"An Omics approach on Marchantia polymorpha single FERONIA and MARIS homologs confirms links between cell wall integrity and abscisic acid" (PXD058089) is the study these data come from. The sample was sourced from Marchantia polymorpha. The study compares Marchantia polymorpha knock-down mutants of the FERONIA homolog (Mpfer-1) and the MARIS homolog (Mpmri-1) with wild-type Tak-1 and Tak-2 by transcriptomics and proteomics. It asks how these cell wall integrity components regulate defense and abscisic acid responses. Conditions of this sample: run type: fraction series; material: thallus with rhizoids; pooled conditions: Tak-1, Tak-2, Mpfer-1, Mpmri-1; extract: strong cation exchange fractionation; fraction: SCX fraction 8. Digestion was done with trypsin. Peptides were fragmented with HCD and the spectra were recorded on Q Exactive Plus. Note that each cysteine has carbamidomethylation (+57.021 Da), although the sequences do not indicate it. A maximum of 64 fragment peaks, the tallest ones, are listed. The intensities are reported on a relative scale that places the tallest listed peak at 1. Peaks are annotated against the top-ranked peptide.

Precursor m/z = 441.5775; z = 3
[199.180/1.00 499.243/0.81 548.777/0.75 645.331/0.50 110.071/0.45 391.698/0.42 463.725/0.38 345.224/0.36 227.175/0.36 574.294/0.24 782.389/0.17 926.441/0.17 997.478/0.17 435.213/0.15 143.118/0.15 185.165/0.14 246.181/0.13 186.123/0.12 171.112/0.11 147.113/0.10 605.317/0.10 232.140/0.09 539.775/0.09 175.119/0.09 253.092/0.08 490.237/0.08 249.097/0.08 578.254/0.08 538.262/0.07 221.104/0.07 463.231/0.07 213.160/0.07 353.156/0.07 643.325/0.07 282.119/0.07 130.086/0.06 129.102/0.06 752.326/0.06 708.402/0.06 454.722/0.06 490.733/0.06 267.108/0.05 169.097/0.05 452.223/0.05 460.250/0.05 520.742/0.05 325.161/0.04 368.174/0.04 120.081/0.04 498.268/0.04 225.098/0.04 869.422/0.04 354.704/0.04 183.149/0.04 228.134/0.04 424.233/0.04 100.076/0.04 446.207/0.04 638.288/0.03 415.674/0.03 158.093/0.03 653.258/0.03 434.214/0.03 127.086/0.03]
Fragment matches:
y1 175.119
y2 232.140
y3 345.224
y4 460.250
y5 574.294
y6 645.331
y7 782.389
y7++ 391.698
y8 869.422
y8++ 435.213
y9 926.441
y9++ 463.725
y10 997.478
y10++ 499.243
y11++ 548.777
y12++ 605.317
b2 227.175
y1-NH3 158.093
y9-H2O++ 454.722
y10-H2O++ 490.237
y10-NH3++ 490.733
y11-H2O++ 539.775
a2 199.180
internal VA-CO 143.118
internal VA 171.112
internal IV-CO 185.165
internal IV 213.160
internal SH 225.098
internal VAG 228.134
internal GSH 282.119
internal AGSH 353.156
Imm-H 110.071
Likeliest peptide: IIVAGSHANDLGR 99%
Modifications: none
Formula: C56H95N19O18
Calculated mass: 1321.7102 Da
Observed mass: 1321.711 Da